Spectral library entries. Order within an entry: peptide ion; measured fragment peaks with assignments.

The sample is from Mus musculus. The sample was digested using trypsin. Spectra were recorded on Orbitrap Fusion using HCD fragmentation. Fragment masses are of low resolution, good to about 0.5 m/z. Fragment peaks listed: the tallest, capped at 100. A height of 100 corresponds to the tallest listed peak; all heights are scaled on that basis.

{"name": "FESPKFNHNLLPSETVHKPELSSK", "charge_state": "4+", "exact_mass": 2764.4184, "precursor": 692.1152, "ions": [
  {"mz": 120.21, "intensity": 8.1, "ann": "imm(F)"},
  {"mz": 129.09, "intensity": 14.5, "ann": "y1-H2O"},
  {"mz": 147.08, "intensity": 4.3, "ann": "y1"},
  {"mz": 175.08, "intensity": 3.8},
  {"mz": 186.11, "intensity": 4.9},
  {"mz": 199.12, "intensity": 4.3},
  {"mz": 234.12, "intensity": 5.3, "ann": "y2"},
  {"mz": 249.13, "intensity": 25.6, "ann": "a2"},
  {"mz": 250.07, "intensity": 3.8},
  {"mz": 266.15, "intensity": 7.0},
  {"mz": 277.11, "intensity": 29.0, "ann": "b2"},
  {"mz": 278.12, "intensity": 6.1},
  {"mz": 314.16, "intensity": 4.2},
  {"mz": 321.26, "intensity": 5.5, "ann": "y3"},
  {"mz": 341.30, "intensity": 3.6},
  {"mz": 364.18, "intensity": 8.1, "ann": "b3"},
  {"mz": 365.26, "intensity": 4.2},
  {"mz": 397.22, "intensity": 3.3},
  {"mz": 413.43, "intensity": 7.9},
  {"mz": 460.38, "intensity": 4.9},
  {"mz": 463.29, "intensity": 11.6, "ann": "y8++"},
  {"mz": 469.87, "intensity": 11.4},
  {"mz": 480.41, "intensity": 9.6, "ann": "y13+++"},
  {"mz": 494.59, "intensity": 9.4, "ann": "b8++"},
  {"mz": 551.47, "intensity": 38.4, "ann": "b9++"},
  {"mz": 552.33, "intensity": 6.7},
  {"mz": 579.53, "intensity": 6.8},
  {"mz": 591.42, "intensity": 7.5},
  {"mz": 594.11, "intensity": 13.4, "ann": "y16+++"},
  {"mz": 599.51, "intensity": 7.2},
  {"mz": 608.04, "intensity": 32.3, "ann": "b10++"},
  {"mz": 660.46, "intensity": 34.8, "ann": "y6"},
  {"mz": 683.56, "intensity": 17.8},
  {"mz": 687.99, "intensity": 32.8, "ann": "precursor-H2O++++"},
  {"mz": 711.09, "intensity": 12.3, "ann": "y13-H2O++"},
  {"mz": 720.13, "intensity": 100.0, "ann": "y13++"},
  {"mz": 721.13, "intensity": 20.3},
  {"mz": 776.66, "intensity": 30.7, "ann": "y14++"},
  {"mz": 788.55, "intensity": 12.4, "ann": "y7"},
  {"mz": 795.88, "intensity": 11.9},
  {"mz": 801.74, "intensity": 22.4, "ann": "y21+++"},
  {"mz": 824.71, "intensity": 14.7},
  {"mz": 830.78, "intensity": 48.4, "ann": "y22+++"},
  {"mz": 833.57, "intensity": 11.3},
  {"mz": 871.00, "intensity": 13.7},
  {"mz": 871.97, "intensity": 11.4},
  {"mz": 908.01, "intensity": 6.6},
  {"mz": 912.37, "intensity": 7.7},
  {"mz": 925.39, "intensity": 12.6, "ann": "y8"},
  {"mz": 926.53, "intensity": 5.8, "ann": "y8 isotope"},
  {"mz": 938.42, "intensity": 5.6},
  {"mz": 964.58, "intensity": 7.0},
  {"mz": 1016.40, "intensity": 4.4},
  {"mz": 1023.67, "intensity": 3.9},
  {"mz": 1024.80, "intensity": 2.8},
  {"mz": 1051.48, "intensity": 3.6},
  {"mz": 1052.61, "intensity": 3.4},
  {"mz": 1090.38, "intensity": 2.9},
  {"mz": 1119.63, "intensity": 2.2},
  {"mz": 1120.63, "intensity": 3.2},
  {"mz": 1125.50, "intensity": 1.9},
  {"mz": 1126.57, "intensity": 1.9},
  {"mz": 1128.51, "intensity": 2.3},
  {"mz": 1181.17, "intensity": 2.2},
  {"mz": 1205.59, "intensity": 2.4},
  {"mz": 1255.77, "intensity": 1.0},
  {"mz": 1274.69, "intensity": 1.2},
  {"mz": 1292.67, "intensity": 1.5},
  {"mz": 1310.70, "intensity": 1.6},
  {"mz": 1326.65, "intensity": 2.0},
  {"mz": 1327.66, "intensity": 3.0, "ann": "b11"},
  {"mz": 1328.62, "intensity": 2.0, "ann": "b11 isotope"},
  {"mz": 1329.77, "intensity": 2.0},
  {"mz": 1341.66, "intensity": 1.3, "ann": "y12"},
  {"mz": 1438.79, "intensity": 3.0, "ann": "y13"},
  {"mz": 1439.77, "intensity": 3.5}
]}
Probability correct: 0.99

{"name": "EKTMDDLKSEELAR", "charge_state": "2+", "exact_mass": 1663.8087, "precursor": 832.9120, "ions": [
  {"mz": 129.11, "intensity": 44.1},
  {"mz": 130.13, "intensity": 6.0},
  {"mz": 147.10, "intensity": 6.0},
  {"mz": 175.10, "intensity": 19.7, "ann": "y1"},
  {"mz": 185.13, "intensity": 7.2},
  {"mz": 199.14, "intensity": 5.1},
  {"mz": 234.15, "intensity": 9.1},
  {"mz": 240.17, "intensity": 24.3, "ann": "b2-H2O"},
  {"mz": 242.16, "intensity": 6.4},
  {"mz": 246.16, "intensity": 6.1, "ann": "y2"},
  {"mz": 258.17, "intensity": 11.9, "ann": "b2"},
  {"mz": 272.20, "intensity": 9.1},
  {"mz": 313.19, "intensity": 5.9},
  {"mz": 339.26, "intensity": 4.7},
  {"mz": 341.25, "intensity": 6.1},
  {"mz": 359.28, "intensity": 22.5, "ann": "y3 or b3"},
  {"mz": 369.27, "intensity": 5.7},
  {"mz": 389.26, "intensity": 4.4},
  {"mz": 414.33, "intensity": 6.5},
  {"mz": 425.39, "intensity": 6.1},
  {"mz": 444.35, "intensity": 22.4},
  {"mz": 445.31, "intensity": 8.5},
  {"mz": 472.22, "intensity": 5.1, "ann": "b4-H2O"},
  {"mz": 488.31, "intensity": 8.5, "ann": "y4"},
  {"mz": 539.30, "intensity": 4.6},
  {"mz": 557.50, "intensity": 4.2},
  {"mz": 572.39, "intensity": 9.2},
  {"mz": 573.47, "intensity": 4.2},
  {"mz": 587.30, "intensity": 6.3, "ann": "b5-H2O"},
  {"mz": 588.29, "intensity": 4.4},
  {"mz": 605.33, "intensity": 7.2, "ann": "b5"},
  {"mz": 617.34, "intensity": 7.1, "ann": "y5"},
  {"mz": 653.97, "intensity": 13.1, "ann": "y11++ or b11++"},
  {"mz": 685.43, "intensity": 5.6},
  {"mz": 687.36, "intensity": 5.8, "ann": "y6-NH3"},
  {"mz": 695.41, "intensity": 9.8, "ann": "y12-H2O++"},
  {"mz": 702.43, "intensity": 10.3, "ann": "b6-H2O"},
  {"mz": 704.36, "intensity": 69.7, "ann": "y6"},
  {"mz": 705.04, "intensity": 28.4},
  {"mz": 739.28, "intensity": 9.0},
  {"mz": 768.58, "intensity": 32.2, "ann": "y13++"},
  {"mz": 774.62, "intensity": 20.4},
  {"mz": 800.64, "intensity": 37.0},
  {"mz": 815.49, "intensity": 27.7, "ann": "y7-NH3"},
  {"mz": 823.87, "intensity": 100.0, "ann": "precursor-H2O++"},
  {"mz": 824.55, "intensity": 73.2},
  {"mz": 926.18, "intensity": 7.6},
  {"mz": 945.57, "intensity": 25.1, "ann": "y8"},
  {"mz": 946.49, "intensity": 12.5, "ann": "y8 isotope"},
  {"mz": 961.47, "intensity": 9.5, "ann": "b8"},
  {"mz": 979.52, "intensity": 6.8},
  {"mz": 999.77, "intensity": 8.3},
  {"mz": 1000.51, "intensity": 12.4},
  {"mz": 1019.84, "intensity": 8.4},
  {"mz": 1060.57, "intensity": 21.9, "ann": "y9"},
  {"mz": 1061.56, "intensity": 10.3, "ann": "y9 isotope"},
  {"mz": 1092.64, "intensity": 8.7},
  {"mz": 1093.59, "intensity": 10.2},
  {"mz": 1108.60, "intensity": 14.1},
  {"mz": 1112.88, "intensity": 5.4},
  {"mz": 1175.60, "intensity": 25.3, "ann": "y10"},
  {"mz": 1176.60, "intensity": 10.8, "ann": "y10 isotope"},
  {"mz": 1179.65, "intensity": 20.0},
  {"mz": 1180.65, "intensity": 12.7},
  {"mz": 1220.75, "intensity": 4.8},
  {"mz": 1221.68, "intensity": 6.0},
  {"mz": 1250.77, "intensity": 3.8},
  {"mz": 1251.71, "intensity": 2.9},
  {"mz": 1278.67, "intensity": 3.9, "ann": "a11"},
  {"mz": 1294.75, "intensity": 3.0},
  {"mz": 1306.67, "intensity": 22.1, "ann": "y11"},
  {"mz": 1307.74, "intensity": 9.4, "ann": "y11 isotope"},
  {"mz": 1351.76, "intensity": 4.3},
  {"mz": 1352.73, "intensity": 4.4},
  {"mz": 1389.71, "intensity": 3.2, "ann": "y12-H2O"},
  {"mz": 1392.71, "intensity": 2.4},
  {"mz": 1407.70, "intensity": 14.6, "ann": "y12"},
  {"mz": 1408.62, "intensity": 7.5, "ann": "y12 isotope"},
  {"mz": 1409.59, "intensity": 1.3},
  {"mz": 1420.96, "intensity": 1.4},
  {"mz": 1422.81, "intensity": 2.4},
  {"mz": 1423.78, "intensity": 3.8}
]}
Probability correct: 0.99

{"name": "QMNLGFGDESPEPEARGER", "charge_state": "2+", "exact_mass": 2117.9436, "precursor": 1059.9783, "ions": [
  {"mz": 129.09, "intensity": 5.7},
  {"mz": 130.11, "intensity": 1.9},
  {"mz": 136.03, "intensity": 1.6},
  {"mz": 147.10, "intensity": 1.9},
  {"mz": 172.11, "intensity": 1.5},
  {"mz": 175.11, "intensity": 10.0, "ann": "y1"},
  {"mz": 226.12, "intensity": 2.1},
  {"mz": 240.11, "intensity": 1.8},
  {"mz": 258.09, "intensity": 2.0},
  {"mz": 260.12, "intensity": 2.2, "ann": "b2"},
  {"mz": 271.10, "intensity": 1.7},
  {"mz": 298.27, "intensity": 1.8},
  {"mz": 341.27, "intensity": 1.6},
  {"mz": 356.17, "intensity": 1.8},
  {"mz": 357.23, "intensity": 3.5, "ann": "b3-NH3"},
  {"mz": 361.26, "intensity": 2.1, "ann": "y3"},
  {"mz": 369.24, "intensity": 2.3},
  {"mz": 374.24, "intensity": 1.8},
  {"mz": 467.21, "intensity": 1.6},
  {"mz": 470.26, "intensity": 2.4, "ann": "b4-NH3"},
  {"mz": 486.23, "intensity": 2.0},
  {"mz": 487.29, "intensity": 2.3, "ann": "b4"},
  {"mz": 490.44, "intensity": 1.7},
  {"mz": 498.21, "intensity": 1.9},
  {"mz": 500.28, "intensity": 2.5, "ann": "y4-NH3"},
  {"mz": 543.97, "intensity": 2.2},
  {"mz": 564.33, "intensity": 2.9, "ann": "y10++"},
  {"mz": 578.61, "intensity": 3.7},
  {"mz": 579.36, "intensity": 3.1},
  {"mz": 588.39, "intensity": 7.1, "ann": "y5"},
  {"mz": 614.93, "intensity": 4.6},
  {"mz": 628.96, "intensity": 9.9, "ann": "y11++"},
  {"mz": 638.44, "intensity": 3.4},
  {"mz": 640.75, "intensity": 2.4},
  {"mz": 654.38, "intensity": 2.3},
  {"mz": 655.38, "intensity": 2.4},
  {"mz": 755.45, "intensity": 4.2},
  {"mz": 767.97, "intensity": 5.3},
  {"mz": 780.14, "intensity": 4.7},
  {"mz": 790.32, "intensity": 4.2},
  {"mz": 791.66, "intensity": 4.1},
  {"mz": 799.60, "intensity": 5.5},
  {"mz": 813.40, "intensity": 19.4},
  {"mz": 814.27, "intensity": 13.9},
  {"mz": 819.47, "intensity": 67.9},
  {"mz": 820.31, "intensity": 12.5},
  {"mz": 864.53, "intensity": 5.3},
  {"mz": 876.22, "intensity": 23.3},
  {"mz": 920.51, "intensity": 9.4},
  {"mz": 921.48, "intensity": 5.9},
  {"mz": 924.17, "intensity": 11.9},
  {"mz": 925.15, "intensity": 7.1},
  {"mz": 941.67, "intensity": 6.7},
  {"mz": 946.49, "intensity": 12.9},
  {"mz": 1037.86, "intensity": 13.9},
  {"mz": 1042.70, "intensity": 13.6},
  {"mz": 1051.36, "intensity": 100.0, "ann": "precursor-H2O++"},
  {"mz": 1052.09, "intensity": 36.9},
  {"mz": 1116.66, "intensity": 4.2},
  {"mz": 1117.62, "intensity": 4.8},
  {"mz": 1127.61, "intensity": 5.3, "ann": "y10"},
  {"mz": 1142.48, "intensity": 4.9},
  {"mz": 1143.22, "intensity": 7.5},
  {"mz": 1199.62, "intensity": 4.9},
  {"mz": 1210.66, "intensity": 4.7},
  {"mz": 1228.07, "intensity": 8.1},
  {"mz": 1228.89, "intensity": 13.0},
  {"mz": 1229.79, "intensity": 6.0},
  {"mz": 1243.68, "intensity": 6.9},
  {"mz": 1256.72, "intensity": 7.5, "ann": "y11"},
  {"mz": 1306.72, "intensity": 2.2},
  {"mz": 1323.87, "intensity": 3.1},
  {"mz": 1324.87, "intensity": 5.2},
  {"mz": 1330.75, "intensity": 2.0},
  {"mz": 1365.58, "intensity": 2.0},
  {"mz": 1382.79, "intensity": 2.2},
  {"mz": 1410.28, "intensity": 3.8},
  {"mz": 1411.65, "intensity": 1.9},
  {"mz": 1419.15, "intensity": 3.2},
  {"mz": 1420.04, "intensity": 1.9},
  {"mz": 1420.75, "intensity": 1.5},
  {"mz": 1423.07, "intensity": 1.6}
]}
Probability correct: 0.99

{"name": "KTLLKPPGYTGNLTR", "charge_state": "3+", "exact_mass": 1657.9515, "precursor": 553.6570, "ions": [
  {"mz": 129.13, "intensity": 100.0},
  {"mz": 130.08, "intensity": 20.2},
  {"mz": 147.03, "intensity": 15.3},
  {"mz": 175.18, "intensity": 10.2, "ann": "y1"},
  {"mz": 185.12, "intensity": 7.1},
  {"mz": 187.12, "intensity": 7.6},
  {"mz": 215.15, "intensity": 13.6},
  {"mz": 223.19, "intensity": 11.8},
  {"mz": 242.16, "intensity": 14.7},
  {"mz": 246.17, "intensity": 6.5},
  {"mz": 251.15, "intensity": 18.8},
  {"mz": 274.12, "intensity": 6.4},
  {"mz": 312.97, "intensity": 29.2},
  {"mz": 328.22, "intensity": 4.8},
  {"mz": 336.15, "intensity": 7.5},
  {"mz": 341.31, "intensity": 4.6, "ann": "b6++"},
  {"mz": 345.45, "intensity": 8.4},
  {"mz": 350.04, "intensity": 4.3},
  {"mz": 420.26, "intensity": 8.9},
  {"mz": 452.59, "intensity": 5.9},
  {"mz": 456.41, "intensity": 5.9, "ann": "b4"},
  {"mz": 469.16, "intensity": 5.1},
  {"mz": 485.99, "intensity": 5.1},
  {"mz": 489.91, "intensity": 11.5, "ann": "y9++"},
  {"mz": 538.50, "intensity": 78.8, "ann": "y10++"},
  {"mz": 539.49, "intensity": 15.9},
  {"mz": 545.04, "intensity": 17.1},
  {"mz": 547.95, "intensity": 36.0, "ann": "precursor-H2O+++"},
  {"mz": 602.50, "intensity": 15.4, "ann": "y11++"},
  {"mz": 643.30, "intensity": 5.9, "ann": "y6-H2O"},
  {"mz": 661.34, "intensity": 11.8, "ann": "y6"},
  {"mz": 662.32, "intensity": 8.6},
  {"mz": 692.42, "intensity": 6.9, "ann": "b13++"},
  {"mz": 693.67, "intensity": 20.6},
  {"mz": 707.64, "intensity": 34.8},
  {"mz": 715.68, "intensity": 11.7, "ann": "y13++"},
  {"mz": 743.10, "intensity": 17.9, "ann": "b14++"},
  {"mz": 756.79, "intensity": 11.9},
  {"mz": 757.58, "intensity": 18.4},
  {"mz": 766.19, "intensity": 35.2, "ann": "y14++"},
  {"mz": 824.47, "intensity": 5.8, "ann": "y7"},
  {"mz": 842.57, "intensity": 8.2},
  {"mz": 858.53, "intensity": 29.1},
  {"mz": 881.50, "intensity": 7.6, "ann": "y8"},
  {"mz": 882.53, "intensity": 4.8, "ann": "y8 isotope"},
  {"mz": 891.62, "intensity": 4.1},
  {"mz": 919.38, "intensity": 4.8},
  {"mz": 970.62, "intensity": 3.7},
  {"mz": 971.62, "intensity": 16.2},
  {"mz": 978.51, "intensity": 17.1, "ann": "y9"},
  {"mz": 979.52, "intensity": 11.6, "ann": "y9 isotope"},
  {"mz": 980.53, "intensity": 3.5},
  {"mz": 1057.65, "intensity": 2.3},
  {"mz": 1058.56, "intensity": 3.0, "ann": "y10-NH3"},
  {"mz": 1075.62, "intensity": 58.7, "ann": "y10"},
  {"mz": 1076.55, "intensity": 37.3, "ann": "y10 isotope"},
  {"mz": 1077.55, "intensity": 15.0},
  {"mz": 1078.38, "intensity": 2.4},
  {"mz": 1203.65, "intensity": 4.0, "ann": "y11"},
  {"mz": 1204.81, "intensity": 1.3, "ann": "y11 isotope"}
]}
Probability correct: 0.99

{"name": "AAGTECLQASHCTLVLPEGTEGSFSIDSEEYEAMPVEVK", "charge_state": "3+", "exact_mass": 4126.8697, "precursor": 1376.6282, "ions": [
  {"mz": 129.09, "intensity": 7.1, "ann": "y1-H2O"},
  {"mz": 130.11, "intensity": 4.8},
  {"mz": 147.18, "intensity": 6.4, "ann": "y1"},
  {"mz": 169.10, "intensity": 5.2},
  {"mz": 184.00, "intensity": 4.2},
  {"mz": 197.17, "intensity": 7.4},
  {"mz": 201.11, "intensity": 4.3},
  {"mz": 227.09, "intensity": 10.6},
  {"mz": 229.16, "intensity": 5.0, "ann": "y2-NH3"},
  {"mz": 232.06, "intensity": 8.6},
  {"mz": 246.18, "intensity": 15.4, "ann": "y2"},
  {"mz": 284.12, "intensity": 11.5},
  {"mz": 326.17, "intensity": 16.6},
  {"mz": 327.16, "intensity": 5.5},
  {"mz": 357.23, "intensity": 11.6, "ann": "y3-H2O"},
  {"mz": 367.09, "intensity": 7.8},
  {"mz": 375.28, "intensity": 10.9, "ann": "y3"},
  {"mz": 385.08, "intensity": 8.5},
  {"mz": 425.23, "intensity": 10.7},
  {"mz": 426.39, "intensity": 5.1},
  {"mz": 458.19, "intensity": 4.6},
  {"mz": 474.15, "intensity": 6.7, "ann": "y4"},
  {"mz": 486.32, "intensity": 5.6},
  {"mz": 496.28, "intensity": 8.9},
  {"mz": 514.21, "intensity": 14.3},
  {"mz": 515.04, "intensity": 5.8},
  {"mz": 553.18, "intensity": 5.7},
  {"mz": 571.34, "intensity": 100.0, "ann": "y5"},
  {"mz": 572.34, "intensity": 52.3},
  {"mz": 573.33, "intensity": 12.7},
  {"mz": 628.28, "intensity": 8.9, "ann": "b7-H2O"},
  {"mz": 640.25, "intensity": 8.3},
  {"mz": 671.11, "intensity": 7.6},
  {"mz": 684.52, "intensity": 9.1},
  {"mz": 692.87, "intensity": 9.8},
  {"mz": 693.87, "intensity": 6.7},
  {"mz": 702.42, "intensity": 18.5, "ann": "y6"},
  {"mz": 703.42, "intensity": 17.4},
  {"mz": 770.98, "intensity": 17.4},
  {"mz": 771.82, "intensity": 11.2},
  {"mz": 773.27, "intensity": 15.0},
  {"mz": 774.39, "intensity": 11.7},
  {"mz": 805.34, "intensity": 6.6},
  {"mz": 874.39, "intensity": 9.2},
  {"mz": 892.35, "intensity": 6.4},
  {"mz": 893.49, "intensity": 7.5},
  {"mz": 894.19, "intensity": 20.8},
  {"mz": 895.40, "intensity": 8.2},
  {"mz": 902.43, "intensity": 13.5, "ann": "y8"},
  {"mz": 903.45, "intensity": 8.5, "ann": "y8 isotope"},
  {"mz": 926.37, "intensity": 9.5},
  {"mz": 958.74, "intensity": 20.5},
  {"mz": 964.49, "intensity": 91.6},
  {"mz": 965.40, "intensity": 26.3},
  {"mz": 1056.58, "intensity": 9.4, "ann": "b21++"},
  {"mz": 1065.53, "intensity": 12.9, "ann": "y9"},
  {"mz": 1066.74, "intensity": 7.8},
  {"mz": 1068.51, "intensity": 5.8},
  {"mz": 1084.97, "intensity": 5.8, "ann": "b22++"},
  {"mz": 1098.45, "intensity": 5.4},
  {"mz": 1101.24, "intensity": 8.2},
  {"mz": 1119.84, "intensity": 6.1},
  {"mz": 1120.49, "intensity": 6.9},
  {"mz": 1194.51, "intensity": 11.5, "ann": "y10"},
  {"mz": 1195.59, "intensity": 11.2},
  {"mz": 1196.73, "intensity": 8.2},
  {"mz": 1245.33, "intensity": 8.6},
  {"mz": 1257.81, "intensity": 14.1},
  {"mz": 1266.21, "intensity": 68.6},
  {"mz": 1267.19, "intensity": 42.3},
  {"mz": 1271.51, "intensity": 12.2},
  {"mz": 1273.52, "intensity": 8.9, "ann": "b13"},
  {"mz": 1322.34, "intensity": 14.1, "ann": "y24++"},
  {"mz": 1323.37, "intensity": 42.1, "ann": "y37-H2O+++ or y11"},
  {"mz": 1324.39, "intensity": 16.5},
  {"mz": 1331.00, "intensity": 18.6},
  {"mz": 1331.78, "intensity": 24.5},
  {"mz": 1411.69, "intensity": 7.2},
  {"mz": 1445.96, "intensity": 8.5},
  {"mz": 1446.86, "intensity": 10.8},
  {"mz": 1483.71, "intensity": 7.1},
  {"mz": 1484.69, "intensity": 8.0},
  {"mz": 1485.67, "intensity": 8.1, "ann": "b15"},
  {"mz": 1525.70, "intensity": 3.3, "ann": "y13"},
  {"mz": 1526.63, "intensity": 6.8},
  {"mz": 1527.74, "intensity": 3.0},
  {"mz": 1597.86, "intensity": 7.5},
  {"mz": 1598.73, "intensity": 8.2, "ann": "b16 or y29++"},
  {"mz": 1599.71, "intensity": 3.0},
  {"mz": 1600.89, "intensity": 1.5},
  {"mz": 1639.70, "intensity": 1.9},
  {"mz": 1714.13, "intensity": 1.4},
  {"mz": 1725.81, "intensity": 1.2, "ann": "y15"},
  {"mz": 1778.78, "intensity": 1.0}
]}
Probability correct: 0.99